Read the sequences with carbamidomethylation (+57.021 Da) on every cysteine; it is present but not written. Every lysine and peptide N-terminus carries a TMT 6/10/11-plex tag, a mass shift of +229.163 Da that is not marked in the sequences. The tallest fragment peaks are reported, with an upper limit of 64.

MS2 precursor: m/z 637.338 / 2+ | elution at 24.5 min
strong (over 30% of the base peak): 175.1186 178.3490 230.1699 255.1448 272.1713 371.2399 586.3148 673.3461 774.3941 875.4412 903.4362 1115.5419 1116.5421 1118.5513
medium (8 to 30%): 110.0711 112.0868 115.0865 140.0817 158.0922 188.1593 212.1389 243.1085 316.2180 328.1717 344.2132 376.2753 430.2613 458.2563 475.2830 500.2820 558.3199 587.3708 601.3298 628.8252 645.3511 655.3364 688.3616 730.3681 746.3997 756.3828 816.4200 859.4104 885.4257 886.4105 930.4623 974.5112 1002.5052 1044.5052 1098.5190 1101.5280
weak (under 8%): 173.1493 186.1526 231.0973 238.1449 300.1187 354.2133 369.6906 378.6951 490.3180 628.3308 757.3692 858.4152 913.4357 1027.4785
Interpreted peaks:
mz,ion
112.09,R-NH3 immonium
158.09,y1-NH3
175.12,y1
230.17,intact tag
231.10,int. TE
243.11,int. NQ
255.14,y2-NH3
272.17,y2
316.22,a1
344.21,b1
354.21,y3-NH3
371.24,y3
430.26,a2
458.26,b2
500.28,y4
558.32,a3
586.31,b3
601.33,y5
628.33,parent-H2O++
628.83,parent-NH3++
645.35,a4
655.34,b4-H2O
673.35,b4
688.36,y6
746.40,a5
756.38,b5-H2O
757.37,b5-NH3
774.39,b5
816.42,y7
875.44,a6
885.43,b6-H2O
886.41,b6-NH3
903.44,b6
913.44,y8-NH3
930.46,y8
974.51,a7
1002.51,b7
Interpretation: NNQSTEVPR (prob. 99%)
Chemical formula: C49[13C]4H89N16[15N]O19; Calculated mass: 1272.6625 Da; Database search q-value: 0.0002; From protein: Arf-GAP with Rho-GAP domain, ANK repeat and PH domain-containing protein 1 (Arap1, Q4LDD4); Residues: 720-728; Measured neutral mass: 1272.661 Da; Residues whose order the peaks leave open: none

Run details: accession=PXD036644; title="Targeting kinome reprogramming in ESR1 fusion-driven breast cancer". The study covers Homo sapiens and Mus musculus. Recorded for this sample: material: patient-derived xenograft tumor; clinical group: ER-positive breast cancer; fraction: 05. Digestion of the proteins employed trypsin. Instrument: LTQ Orbitrap; fragmentation: HCD.